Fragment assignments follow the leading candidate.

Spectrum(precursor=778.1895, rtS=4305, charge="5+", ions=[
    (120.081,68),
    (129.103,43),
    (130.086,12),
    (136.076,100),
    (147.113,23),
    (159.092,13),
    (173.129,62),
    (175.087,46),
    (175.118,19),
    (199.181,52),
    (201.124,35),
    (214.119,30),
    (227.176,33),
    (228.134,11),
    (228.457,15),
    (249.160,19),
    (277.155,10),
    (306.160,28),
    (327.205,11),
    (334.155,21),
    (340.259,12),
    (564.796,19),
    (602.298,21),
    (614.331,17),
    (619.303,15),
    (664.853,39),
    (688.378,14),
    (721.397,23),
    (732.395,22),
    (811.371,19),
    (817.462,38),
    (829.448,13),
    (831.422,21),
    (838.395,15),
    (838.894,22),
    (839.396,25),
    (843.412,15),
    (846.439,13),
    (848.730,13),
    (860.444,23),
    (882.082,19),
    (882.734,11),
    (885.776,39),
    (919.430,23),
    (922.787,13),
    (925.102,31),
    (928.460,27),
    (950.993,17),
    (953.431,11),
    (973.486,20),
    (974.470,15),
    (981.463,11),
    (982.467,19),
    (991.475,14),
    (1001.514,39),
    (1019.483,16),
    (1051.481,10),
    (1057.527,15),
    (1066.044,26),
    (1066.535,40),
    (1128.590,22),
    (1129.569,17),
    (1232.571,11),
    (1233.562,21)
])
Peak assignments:
129.103  y1-H2O
130.086  y1-NH3
136.076  immonium Y
147.113  y1
199.181  a2
227.176  b2
340.259  b3
564.796  y10^2+
614.331  y11^2+
664.853  y12^2+
721.397  y13^2+
732.395  b6
817.462  y7
831.422  y22^3+
846.439  y15^2+
885.776  y23^3+
928.460  y24^3+
974.470  b17-H2O^2+
991.475  b9
1128.590  y10
Candidate sequences:
- LILYNDGDSLQYIERDGTESYLTVSSHPNSLMKK (confidence 90%)
Mods: none
Formula: C170H268N44O58S
Calculated mass: 3885.9095 Da
Matched intensity: 38%
Bonds covered: 14 of 33
Protein's organism: Homo sapiens

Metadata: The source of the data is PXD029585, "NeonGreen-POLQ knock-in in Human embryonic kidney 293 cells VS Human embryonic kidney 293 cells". Sample origin: Homo sapiens. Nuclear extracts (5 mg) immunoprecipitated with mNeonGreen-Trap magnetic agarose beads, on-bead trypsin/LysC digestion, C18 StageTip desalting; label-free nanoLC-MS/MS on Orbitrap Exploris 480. Conditions of this sample: strain: HEK-293T; material: nuclear extract; extract: mNeonGreen-Trap immunoprecipitation. Digested with trypsin. Tandem mass spectra were obtained on Orbitrap Exploris 480 by means of HCD fragmentation.